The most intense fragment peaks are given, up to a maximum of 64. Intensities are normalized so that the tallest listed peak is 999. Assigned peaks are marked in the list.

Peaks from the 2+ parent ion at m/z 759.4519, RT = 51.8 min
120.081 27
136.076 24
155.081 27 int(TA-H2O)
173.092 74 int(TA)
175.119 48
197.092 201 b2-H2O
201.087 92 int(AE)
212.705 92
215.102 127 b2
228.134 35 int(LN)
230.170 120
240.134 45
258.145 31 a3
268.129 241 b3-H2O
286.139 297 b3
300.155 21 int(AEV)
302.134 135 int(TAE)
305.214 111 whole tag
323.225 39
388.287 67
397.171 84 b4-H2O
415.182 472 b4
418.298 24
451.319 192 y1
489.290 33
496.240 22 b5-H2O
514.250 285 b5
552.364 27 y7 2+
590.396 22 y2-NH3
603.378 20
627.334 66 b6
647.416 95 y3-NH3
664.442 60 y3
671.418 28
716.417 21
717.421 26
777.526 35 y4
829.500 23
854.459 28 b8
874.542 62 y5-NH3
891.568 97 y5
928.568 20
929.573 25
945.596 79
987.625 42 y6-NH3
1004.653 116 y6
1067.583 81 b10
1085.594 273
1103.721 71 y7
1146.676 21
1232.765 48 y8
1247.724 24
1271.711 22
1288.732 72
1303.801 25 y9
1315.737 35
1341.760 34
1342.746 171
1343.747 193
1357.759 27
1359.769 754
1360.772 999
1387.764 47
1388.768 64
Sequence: [Acetyl]-ATAEVLNIGRK[TMTpro] (confidence 99%)
PTMs: acetylation on the N-terminus and a TMTpro tag on K11
Theoretical neutral mass: 1516.8898 Da
Mass error: -0.4 ppm
Source protein: Bifunctional phosphoribosylaminoimidazole carboxylase/phosphoribosylaminoimidazole succinocarboxamide synthetase (Paics, P51583)
Protein positions: 2-12
Taxon: Rattus norvegicus
Measured neutral mass: 1516.889 Da
Residues the ladder does not order: A1-T2, G9-R10

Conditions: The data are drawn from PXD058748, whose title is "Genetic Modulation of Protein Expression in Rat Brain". Biological source: Rattus norvegicus. Conditions of this sample: material: whole brain. The sample was digested using trypsin. The mass spectrometer used was Orbitrap Fusion, with HCD as the fragmentation method.